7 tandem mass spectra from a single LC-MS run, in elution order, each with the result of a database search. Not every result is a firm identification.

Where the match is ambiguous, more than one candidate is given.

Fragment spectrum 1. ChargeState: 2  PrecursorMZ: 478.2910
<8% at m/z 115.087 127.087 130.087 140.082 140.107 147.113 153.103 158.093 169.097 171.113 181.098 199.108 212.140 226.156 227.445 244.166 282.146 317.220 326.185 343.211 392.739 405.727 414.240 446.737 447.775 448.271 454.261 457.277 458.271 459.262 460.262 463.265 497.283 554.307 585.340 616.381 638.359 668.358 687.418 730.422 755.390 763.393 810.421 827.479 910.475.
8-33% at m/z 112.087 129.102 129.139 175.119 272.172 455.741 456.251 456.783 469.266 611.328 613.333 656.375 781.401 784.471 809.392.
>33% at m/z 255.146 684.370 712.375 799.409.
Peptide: unknown

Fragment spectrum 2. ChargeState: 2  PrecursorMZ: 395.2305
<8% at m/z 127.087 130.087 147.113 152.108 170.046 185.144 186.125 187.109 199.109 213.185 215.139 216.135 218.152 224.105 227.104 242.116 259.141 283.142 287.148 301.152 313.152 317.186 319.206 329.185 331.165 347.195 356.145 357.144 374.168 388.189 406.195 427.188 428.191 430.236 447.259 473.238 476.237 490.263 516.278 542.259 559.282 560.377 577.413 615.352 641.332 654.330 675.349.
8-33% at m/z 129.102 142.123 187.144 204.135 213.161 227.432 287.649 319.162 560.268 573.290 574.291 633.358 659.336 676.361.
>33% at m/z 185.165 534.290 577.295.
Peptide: LVSK[+43.0058]DGK
Confidence in the match: 90%
Close rivals: none
Molecular formula: C33H60N10O12 | Precursor mass error: +9.1 ppm | Bonds covered: 6 of 6 | Protein's organism: Homo sapiens | Residues whose order the peaks leave open: none
Peak labels:
- 129.102: y1-H2O
- 130.087: y1-NH3
- 147.113: y1
- 185.165: a2
- 186.125: y2-H2O
- 187.109: y2-NH3
- 204.135: y2
- 213.161: b2
- 259.141: int(SK[+43.0058])
- 301.152: y3-H2O
- 319.162: y3
- 374.168: int(SK[+43.0058]D)
- 473.238: y4-NH3
- 490.263: y4
- 559.282: y5-H2O
- 560.268: y5-NH3
- 577.295: y5
- 659.336: y6-NH3
- 676.361: y6

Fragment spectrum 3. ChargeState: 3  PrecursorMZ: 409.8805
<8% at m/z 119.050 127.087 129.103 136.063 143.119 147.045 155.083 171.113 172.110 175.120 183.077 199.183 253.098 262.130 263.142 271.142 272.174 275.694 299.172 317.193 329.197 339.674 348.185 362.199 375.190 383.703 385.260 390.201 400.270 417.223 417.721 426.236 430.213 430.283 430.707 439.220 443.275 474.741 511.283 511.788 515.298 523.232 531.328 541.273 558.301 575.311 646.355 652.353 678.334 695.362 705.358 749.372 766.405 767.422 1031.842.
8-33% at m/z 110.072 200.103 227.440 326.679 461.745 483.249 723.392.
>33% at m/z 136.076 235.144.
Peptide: YVAQAHDK[+43.0058]PR
Confidence in the match: 85%
Close rivals: none
Molecular formula: C53H82N18O16 | Precursor mass error: +3.3 ppm | Bonds covered: 7 of 9 | Protein's organism: Homo sapiens | Residues whose order the peaks leave open: Y1-V2, A3-Q4
Peak labels:
- 110.072: immonium H
- 136.076: immonium Y
- 143.119: int(VA-CO)
- 171.113: int(VA)
- 172.110: int(AQ-CO)
- 175.120: y1
- 200.103: int(AQ)
- 235.144: a2
- 263.142: b2
- 271.142: y4-NH3++
- 272.174: y2
- 299.172: int(VAQ)
- 339.674: y5-NH3++
- 348.185: y5++
- 375.190: y6-NH3++
- 383.703: y6++
- 439.220: y7-NH3++
- 443.275: y3
- 474.741: y8-NH3++
- 483.249: y8++
- 541.273: y4-NH3
- 558.301: y4
- 678.334: y5-NH3
- 695.362: y5
- 749.372: y6-NH3
- 766.405: y6

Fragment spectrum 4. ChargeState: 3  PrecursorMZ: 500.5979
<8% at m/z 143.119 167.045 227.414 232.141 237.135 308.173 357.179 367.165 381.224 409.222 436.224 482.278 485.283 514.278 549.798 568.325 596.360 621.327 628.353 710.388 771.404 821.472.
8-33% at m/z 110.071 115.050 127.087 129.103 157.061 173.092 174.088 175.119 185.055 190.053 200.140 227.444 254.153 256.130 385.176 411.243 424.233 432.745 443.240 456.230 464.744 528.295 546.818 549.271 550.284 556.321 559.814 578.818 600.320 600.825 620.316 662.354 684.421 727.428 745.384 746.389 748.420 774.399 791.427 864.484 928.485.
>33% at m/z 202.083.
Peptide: SNVTAVHK[+43.0058]ANIM[+15.9949]R
Confidence in the match: 90%
Close rivals: none
Molecular formula: C61H106N22O20S | Precursor mass error: +2.9 ppm | Bonds covered: 9 of 12 | Protein's organism: Homo sapiens | Residues whose order the peaks leave open: S1-N2, N10-M12
Peak labels:
- 110.071: immonium H
- 174.088: a2
- 175.119: y1
- 185.055: b2-NH3
- 202.083: b2
- 308.173: int(AVH)
- 385.176: b4-NH3
- 409.222: int(TAVH)
- 432.745: y7-CH4SO++
- 456.230: y7-NH3++
- 464.744: y7++
- 482.278: y8-CH4SO++
- 485.283: y4-CH4SO
- 514.278: y8++
- 549.271: y4
- 549.798: y9++
- 556.321: y5-CH4SO
- 600.320: y10++
- 600.825: y10++ isotope
- 620.316: y5
- 774.399: y6-NH3
- 791.427: y6
- 864.484: y7-CH4SO
- 928.485: y7

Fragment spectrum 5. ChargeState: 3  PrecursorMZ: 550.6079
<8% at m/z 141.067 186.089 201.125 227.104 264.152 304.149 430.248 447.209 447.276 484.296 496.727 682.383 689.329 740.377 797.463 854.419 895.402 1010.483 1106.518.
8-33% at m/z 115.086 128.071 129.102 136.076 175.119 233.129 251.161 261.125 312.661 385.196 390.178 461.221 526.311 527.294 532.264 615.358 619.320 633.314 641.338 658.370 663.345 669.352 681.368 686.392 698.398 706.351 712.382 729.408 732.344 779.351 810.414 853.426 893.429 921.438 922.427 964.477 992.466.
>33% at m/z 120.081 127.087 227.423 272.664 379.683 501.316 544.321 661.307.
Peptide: GGNRFEPYANPTK[+43.0058]R
Confidence in the match: 90%
Close rivals: none
Molecular formula: C71H108N24O22 | Precursor mass error: -3.1 ppm | Bonds covered: 9 of 13 | Protein's organism: Homo sapiens | Residues whose order the peaks leave open: G1-R4, T12-K13
Peak labels:
- 120.081: immonium F
- 136.076: immonium Y
- 175.119: y1
- 186.089: int(AN)
- 227.104: int(EP)
- 233.129: int(PY-CO)
- 261.125: int(PY)
- 264.152: y4-NH3++
- 272.664: y4++
- 379.683: b7++
- 385.196: b4
- 430.248: y3-NH3
- 447.276: y3
- 461.221: b8++
- 496.727: b9++
- 526.311: y4-H2O
- 527.294: y4-NH3
- 532.264: b5
- 544.321: y4
- 633.314: y10++
- 641.338: y5-NH3
- 658.370: y5
- 661.307: b6
- 712.382: y6-NH3
- 729.408: y6
- 893.429: a8
- 921.438: b8
- 992.466: b9
- 1106.518: b10

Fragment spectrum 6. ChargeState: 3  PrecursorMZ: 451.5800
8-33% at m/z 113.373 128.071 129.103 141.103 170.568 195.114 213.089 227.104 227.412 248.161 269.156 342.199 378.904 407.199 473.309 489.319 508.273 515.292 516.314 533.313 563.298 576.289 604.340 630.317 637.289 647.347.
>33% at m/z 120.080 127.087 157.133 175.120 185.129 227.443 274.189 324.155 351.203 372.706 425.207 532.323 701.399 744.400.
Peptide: IAPPETPDSK[+43.0058]VR
Confidence in the match: 90%
Close rivals: none
Molecular formula: C58H97N17O20 | Precursor mass error: +6.3 ppm | Bonds covered: 7 of 11 | Protein's organism: Homo sapiens | Residues whose order the peaks leave open: I1-A2, P3-E5, S9-K10
Peak labels:
- 157.133: a2
- 175.120: y1
- 185.129: b2
- 274.189: y2
- 324.155: int(PPE)
- 372.706: y6++
- 425.207: int(PPET)
- 508.273: b5
- 515.292: y4-NH3
- 532.323: y4
- 576.289: y10-NH3++
- 630.317: y5-NH3
- 637.289: int(PPETPD)
- 647.347: y5
- 744.400: y6

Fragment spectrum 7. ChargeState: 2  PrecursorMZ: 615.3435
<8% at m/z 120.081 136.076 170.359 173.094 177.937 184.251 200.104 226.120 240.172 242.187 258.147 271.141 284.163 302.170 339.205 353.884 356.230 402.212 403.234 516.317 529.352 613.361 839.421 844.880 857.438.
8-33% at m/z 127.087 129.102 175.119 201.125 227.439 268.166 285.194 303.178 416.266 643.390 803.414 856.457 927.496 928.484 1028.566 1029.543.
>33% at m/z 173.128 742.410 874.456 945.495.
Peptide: LK[+43.0058]AAC[+57.0215]NLLQR
Confidence in the match: 85%
Close rivals: none
Molecular formula: C51H92N18O15S | Precursor mass error: +1.2 ppm | Bonds covered: 8 of 9 | Protein's organism: Homo sapiens | Residues whose order the peaks leave open: L1-K2
Peak labels:
- 175.119: y1
- 268.166: b2-NH3
- 285.194: b2
- 303.178: y2
- 339.205: b3-NH3
- 356.230: b3
- 402.212: y6++
- 416.266: y3
- 529.352: y4
- 643.390: y5
- 803.414: y6
- 857.438: y7-NH3
- 874.456: y7
- 927.496: b8
- 928.484: y8-NH3
- 945.495: y8

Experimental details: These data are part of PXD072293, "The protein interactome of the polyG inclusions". The sample material stems from Homo sapiens. Conditions of this sample: strain: HEK293T; material: cells; genotype: nuclear polyG-EGFP overexpression; treatment: transfection with polyG-EGFP plasmid; time: 48 hours post transfection; extract: purified sarcosyl-insoluble inclusion fraction. Enzyme used for proteolysis: trypsin. MS/MS on timsTOF Pro, fragmentation by HCD.